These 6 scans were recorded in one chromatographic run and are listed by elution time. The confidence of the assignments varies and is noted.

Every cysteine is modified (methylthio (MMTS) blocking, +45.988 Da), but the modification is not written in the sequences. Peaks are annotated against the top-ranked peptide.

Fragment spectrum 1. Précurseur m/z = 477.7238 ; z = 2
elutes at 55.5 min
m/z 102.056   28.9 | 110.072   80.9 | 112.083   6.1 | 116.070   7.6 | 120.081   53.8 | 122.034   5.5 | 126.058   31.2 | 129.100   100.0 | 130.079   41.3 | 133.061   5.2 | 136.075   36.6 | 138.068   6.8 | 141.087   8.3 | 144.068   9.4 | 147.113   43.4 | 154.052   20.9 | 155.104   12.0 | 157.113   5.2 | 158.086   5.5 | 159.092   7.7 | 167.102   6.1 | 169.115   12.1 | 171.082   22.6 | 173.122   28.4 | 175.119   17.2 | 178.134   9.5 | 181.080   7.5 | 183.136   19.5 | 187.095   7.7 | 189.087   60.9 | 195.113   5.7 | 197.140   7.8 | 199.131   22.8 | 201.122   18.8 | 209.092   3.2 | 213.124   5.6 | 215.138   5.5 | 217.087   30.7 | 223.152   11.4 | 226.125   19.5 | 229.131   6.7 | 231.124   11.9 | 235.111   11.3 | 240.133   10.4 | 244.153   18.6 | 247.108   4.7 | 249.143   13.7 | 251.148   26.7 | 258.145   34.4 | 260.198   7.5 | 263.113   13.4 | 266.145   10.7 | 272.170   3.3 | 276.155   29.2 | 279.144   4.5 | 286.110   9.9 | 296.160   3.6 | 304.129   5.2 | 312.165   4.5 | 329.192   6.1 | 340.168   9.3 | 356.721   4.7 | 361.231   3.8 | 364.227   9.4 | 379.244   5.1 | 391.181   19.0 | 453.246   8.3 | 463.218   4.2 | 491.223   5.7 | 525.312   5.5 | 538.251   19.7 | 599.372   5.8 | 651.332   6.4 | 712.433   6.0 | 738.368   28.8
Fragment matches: 129.100 = y1-H2O+ | 189.087 = a2+ | 120.081 = imm(F) | 147.113 = y1+ | 258.145 = y2-H2O+ | 276.155 = y2+ | 102.056 = imm(E) | 738.368 = y6+ | 538.251 = y4+ | 391.181 = y3+ | 651.332 = y5+ | 463.218 = int SLFD
Likeliest peptide: SESLFDEK - probable, 95%
Explained intensity: 35%
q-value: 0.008

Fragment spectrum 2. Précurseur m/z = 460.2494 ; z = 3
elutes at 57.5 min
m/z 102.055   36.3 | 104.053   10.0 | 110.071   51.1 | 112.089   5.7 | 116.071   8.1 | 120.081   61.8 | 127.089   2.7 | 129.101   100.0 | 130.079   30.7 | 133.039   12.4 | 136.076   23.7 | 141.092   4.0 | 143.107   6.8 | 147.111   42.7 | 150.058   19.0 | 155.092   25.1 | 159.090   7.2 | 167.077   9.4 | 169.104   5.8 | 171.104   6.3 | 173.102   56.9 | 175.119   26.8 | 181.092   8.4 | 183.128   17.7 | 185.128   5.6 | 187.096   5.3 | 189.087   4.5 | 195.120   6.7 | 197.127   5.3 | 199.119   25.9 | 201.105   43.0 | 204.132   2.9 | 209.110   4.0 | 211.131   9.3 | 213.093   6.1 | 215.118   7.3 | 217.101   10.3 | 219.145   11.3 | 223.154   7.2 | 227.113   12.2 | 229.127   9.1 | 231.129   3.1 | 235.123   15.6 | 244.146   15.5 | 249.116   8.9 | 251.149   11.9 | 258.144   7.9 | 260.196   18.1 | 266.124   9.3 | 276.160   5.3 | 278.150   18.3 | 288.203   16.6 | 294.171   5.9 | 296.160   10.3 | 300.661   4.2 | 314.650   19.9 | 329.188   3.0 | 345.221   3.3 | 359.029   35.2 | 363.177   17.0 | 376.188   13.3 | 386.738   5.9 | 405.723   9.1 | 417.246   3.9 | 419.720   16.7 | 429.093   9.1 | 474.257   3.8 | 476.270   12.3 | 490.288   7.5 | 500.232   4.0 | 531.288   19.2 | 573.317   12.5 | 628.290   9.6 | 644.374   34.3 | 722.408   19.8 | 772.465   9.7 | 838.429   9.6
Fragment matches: 120.081 = imm(F) | 102.055 = imm(E) | 644.374 = y5+ | 175.119 = y1+ | 531.288 = y4+ | 288.203 = y2+ | 772.465 = y6+ | 386.738 = y6++ | 417.246 = y3+
Likeliest peptide: KDTDFKLNELR - probable, 85%; another sequence or form - outside chance, 15%
Explained intensity: 18%
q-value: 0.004

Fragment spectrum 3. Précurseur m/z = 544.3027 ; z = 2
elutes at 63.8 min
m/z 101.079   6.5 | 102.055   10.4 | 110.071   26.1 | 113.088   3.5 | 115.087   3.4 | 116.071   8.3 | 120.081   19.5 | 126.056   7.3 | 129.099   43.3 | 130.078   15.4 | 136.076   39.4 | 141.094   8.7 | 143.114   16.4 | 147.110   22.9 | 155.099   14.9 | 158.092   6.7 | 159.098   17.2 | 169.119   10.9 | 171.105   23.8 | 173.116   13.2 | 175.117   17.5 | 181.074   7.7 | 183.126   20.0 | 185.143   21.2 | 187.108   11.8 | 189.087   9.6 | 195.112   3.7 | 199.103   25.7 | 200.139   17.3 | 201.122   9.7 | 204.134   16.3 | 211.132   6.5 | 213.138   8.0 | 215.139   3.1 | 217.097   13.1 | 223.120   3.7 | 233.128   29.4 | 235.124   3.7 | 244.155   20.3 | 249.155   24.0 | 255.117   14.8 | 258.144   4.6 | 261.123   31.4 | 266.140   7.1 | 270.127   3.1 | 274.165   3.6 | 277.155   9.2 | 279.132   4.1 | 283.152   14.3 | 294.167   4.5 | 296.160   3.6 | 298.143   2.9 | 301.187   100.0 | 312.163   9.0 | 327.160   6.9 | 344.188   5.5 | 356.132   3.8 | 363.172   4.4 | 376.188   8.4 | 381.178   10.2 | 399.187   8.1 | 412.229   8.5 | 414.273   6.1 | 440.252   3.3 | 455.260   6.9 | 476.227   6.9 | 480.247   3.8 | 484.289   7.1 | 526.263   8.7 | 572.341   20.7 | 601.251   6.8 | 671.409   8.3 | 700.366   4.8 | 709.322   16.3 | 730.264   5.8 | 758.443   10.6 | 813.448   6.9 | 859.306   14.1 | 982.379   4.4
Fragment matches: 301.187 = y3+ | 249.155 = y5-H2O++ | 572.341 = y6+ | 204.134 = y2+ | 187.108 = y2-NH3+ | 758.443 = y8+ | 102.055 = a1+ | 189.087 = a2+ | 671.409 = y7+ | 399.187 = b4-H2O+ | 414.273 = y4+ | 258.144 = int VGT
Likeliest peptide: ESLSVGTLPGK - probable, 95%
Explained intensity: 23%
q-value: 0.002

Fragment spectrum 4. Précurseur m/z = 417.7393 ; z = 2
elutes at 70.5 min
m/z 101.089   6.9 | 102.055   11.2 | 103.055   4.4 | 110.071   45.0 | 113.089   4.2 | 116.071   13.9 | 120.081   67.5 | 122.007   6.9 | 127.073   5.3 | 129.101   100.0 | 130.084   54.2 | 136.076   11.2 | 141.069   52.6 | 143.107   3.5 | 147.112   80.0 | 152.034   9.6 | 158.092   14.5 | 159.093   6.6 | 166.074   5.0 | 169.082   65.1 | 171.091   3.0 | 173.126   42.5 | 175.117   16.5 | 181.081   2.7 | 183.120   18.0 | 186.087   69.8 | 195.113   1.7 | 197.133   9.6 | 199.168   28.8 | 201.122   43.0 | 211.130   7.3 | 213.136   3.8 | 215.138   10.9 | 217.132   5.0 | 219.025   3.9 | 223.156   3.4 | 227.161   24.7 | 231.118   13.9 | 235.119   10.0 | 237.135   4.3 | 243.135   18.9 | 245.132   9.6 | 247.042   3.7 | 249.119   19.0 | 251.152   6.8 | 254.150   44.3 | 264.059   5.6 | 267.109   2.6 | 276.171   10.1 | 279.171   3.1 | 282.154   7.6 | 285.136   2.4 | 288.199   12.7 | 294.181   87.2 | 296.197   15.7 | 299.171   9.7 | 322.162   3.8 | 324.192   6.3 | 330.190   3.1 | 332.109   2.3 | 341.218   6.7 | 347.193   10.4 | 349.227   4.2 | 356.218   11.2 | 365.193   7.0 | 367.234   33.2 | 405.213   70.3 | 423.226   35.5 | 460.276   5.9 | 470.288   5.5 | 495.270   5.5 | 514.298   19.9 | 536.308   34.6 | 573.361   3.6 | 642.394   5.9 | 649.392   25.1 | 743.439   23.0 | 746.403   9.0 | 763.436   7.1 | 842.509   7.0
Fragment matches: 129.101 = y1-H2O+ | 294.181 = y2+ | 147.112 = y1+ | 405.213 = y3-H2O+ | 186.087 = b2+ | 120.081 = imm(F) | 130.084 = y1-NH3+ | 423.226 = y3+ | 536.308 = y4+ | 649.392 = y5+ | 158.092 = a2+ | 356.218 = int LIE | 102.055 = imm(E) | 276.171 = y2-H2O+ | 299.171 = b3+ | 746.403 = y6-NH3+ | 763.436 = y6+ | 341.218 = int NLI
Likeliest peptide: ANLIEFK - probable, 95%
Explained intensity: 47%
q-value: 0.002

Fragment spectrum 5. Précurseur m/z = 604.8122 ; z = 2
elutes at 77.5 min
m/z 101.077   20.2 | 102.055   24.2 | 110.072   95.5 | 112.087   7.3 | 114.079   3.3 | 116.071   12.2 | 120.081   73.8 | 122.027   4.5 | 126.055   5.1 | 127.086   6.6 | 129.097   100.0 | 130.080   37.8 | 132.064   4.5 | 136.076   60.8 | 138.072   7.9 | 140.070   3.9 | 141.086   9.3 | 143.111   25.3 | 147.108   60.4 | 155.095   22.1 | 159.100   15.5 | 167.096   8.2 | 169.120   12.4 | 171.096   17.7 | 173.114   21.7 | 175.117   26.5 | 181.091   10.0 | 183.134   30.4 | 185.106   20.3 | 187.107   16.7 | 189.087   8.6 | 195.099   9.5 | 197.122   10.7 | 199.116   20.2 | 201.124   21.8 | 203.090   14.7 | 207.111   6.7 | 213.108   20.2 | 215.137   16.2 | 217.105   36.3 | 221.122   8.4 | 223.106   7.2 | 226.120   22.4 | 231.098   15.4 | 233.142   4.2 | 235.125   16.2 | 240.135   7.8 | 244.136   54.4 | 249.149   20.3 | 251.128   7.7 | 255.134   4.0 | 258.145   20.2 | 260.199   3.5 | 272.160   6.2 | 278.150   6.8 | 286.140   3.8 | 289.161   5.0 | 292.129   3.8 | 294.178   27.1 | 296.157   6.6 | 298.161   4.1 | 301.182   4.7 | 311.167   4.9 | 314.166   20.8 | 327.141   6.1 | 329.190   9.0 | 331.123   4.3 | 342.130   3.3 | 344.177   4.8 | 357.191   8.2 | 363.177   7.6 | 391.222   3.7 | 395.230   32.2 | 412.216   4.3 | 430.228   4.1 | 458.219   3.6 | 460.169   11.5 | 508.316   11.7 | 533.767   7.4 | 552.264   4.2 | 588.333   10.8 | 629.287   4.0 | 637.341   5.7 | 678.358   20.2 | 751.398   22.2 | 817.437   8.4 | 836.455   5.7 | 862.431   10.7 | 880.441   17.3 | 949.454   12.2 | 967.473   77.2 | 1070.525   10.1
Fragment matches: 967.473 = y8+ | 120.081 = imm(F) | 395.230 = y3+ | 294.178 = y2+ | 102.055 = imm(E) | 751.398 = y6+ | 880.441 = y7+ | 949.454 = y8-H2O+ | 508.316 = y4+ | 862.431 = y7-H2O+ | 311.167 = b4-H2O+ | 430.228 = a5+ | 458.219 = b5+
Likeliest peptide: AGISENELTFK - probable, 85%; another sequence or form - outside chance, 15%
Explained intensity: 21%
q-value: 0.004

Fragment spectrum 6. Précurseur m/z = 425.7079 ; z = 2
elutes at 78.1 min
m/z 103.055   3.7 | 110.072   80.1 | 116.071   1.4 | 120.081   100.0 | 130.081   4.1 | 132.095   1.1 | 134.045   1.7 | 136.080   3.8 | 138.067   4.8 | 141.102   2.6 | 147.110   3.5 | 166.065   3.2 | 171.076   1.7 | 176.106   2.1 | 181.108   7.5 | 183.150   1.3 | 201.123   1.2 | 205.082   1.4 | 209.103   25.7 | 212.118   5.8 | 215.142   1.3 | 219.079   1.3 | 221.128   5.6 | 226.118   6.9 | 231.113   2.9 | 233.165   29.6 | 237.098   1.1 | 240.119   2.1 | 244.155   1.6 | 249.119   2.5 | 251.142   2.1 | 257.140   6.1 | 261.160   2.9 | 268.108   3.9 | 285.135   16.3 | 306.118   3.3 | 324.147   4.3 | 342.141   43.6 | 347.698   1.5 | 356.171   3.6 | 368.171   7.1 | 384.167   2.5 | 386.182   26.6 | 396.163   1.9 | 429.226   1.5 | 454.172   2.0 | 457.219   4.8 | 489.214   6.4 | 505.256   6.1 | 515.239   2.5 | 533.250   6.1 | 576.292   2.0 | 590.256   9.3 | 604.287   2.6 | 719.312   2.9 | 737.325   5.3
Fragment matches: no assignments
Likeliest peptide: unidentified

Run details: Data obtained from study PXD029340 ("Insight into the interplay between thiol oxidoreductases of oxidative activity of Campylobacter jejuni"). The material is from Campylobacter jejuni subsp. jejuni 81116. Conditions of this sample: strain: 81116; genome: CP000814; material: cells; extract: periplasmic proteins (osmotic shock, TCA precipitation); medium: BHI with 5% fetal bovine serum; time: 16-18 h; setting: microaerobic, 37 °C. Digest: trypsin. Source instrument: Q Exactive.